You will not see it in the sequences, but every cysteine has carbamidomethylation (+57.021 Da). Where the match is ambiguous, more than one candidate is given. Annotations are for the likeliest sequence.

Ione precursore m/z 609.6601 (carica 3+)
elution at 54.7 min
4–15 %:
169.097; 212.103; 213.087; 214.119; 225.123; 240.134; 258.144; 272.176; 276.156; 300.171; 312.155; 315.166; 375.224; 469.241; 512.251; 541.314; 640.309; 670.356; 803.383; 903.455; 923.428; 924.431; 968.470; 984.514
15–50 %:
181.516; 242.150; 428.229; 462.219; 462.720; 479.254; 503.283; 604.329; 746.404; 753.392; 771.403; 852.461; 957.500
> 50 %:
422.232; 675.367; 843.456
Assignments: y2 +EK at 276.156, y3 +V at 375.224, y5 +GA at 503.283, y6 +T at 604.329, y7 +A at 675.367, y8 +A at 746.404, y9 +P at 843.456, y9(2+) at 422.232, y10 +N at 957.500, y10(2+) at 479.254, b2 +IQ at 242.150, b3 +W at 428.229, b4 +I at 541.314, b5 +E at 670.356, b6 +T at 771.403, b8 +VN at 984.514, y2-H2O at 258.144, b2-NH3 at 225.123, b6-H2O at 753.392, b7-H2O at 852.461, internal-PA at 169.097, internal-NP at 212.103, internal-VN at 214.119, internal-PAA at 240.134, internal-WI-CO at 272.176, internal-WI at 300.171, internal-TVN at 315.166, internal-PAATGA at 469.241
Possible peptides: {"IQWIETVNPAATGAVEK": "high"}
Mods: none
Molecular formula: C82H131N21O26
Calculated mass: 1825.9574 Da
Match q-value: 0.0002
Neutral mass: 1825.958 Da
Stretches of unproven order: I1-Q2, G13-A14, E16-K17

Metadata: Sampled organism(s): Chlamydomonas reinhardtii. Protease: trypsin. MS/MS acquired on Orbitrap Eclipse.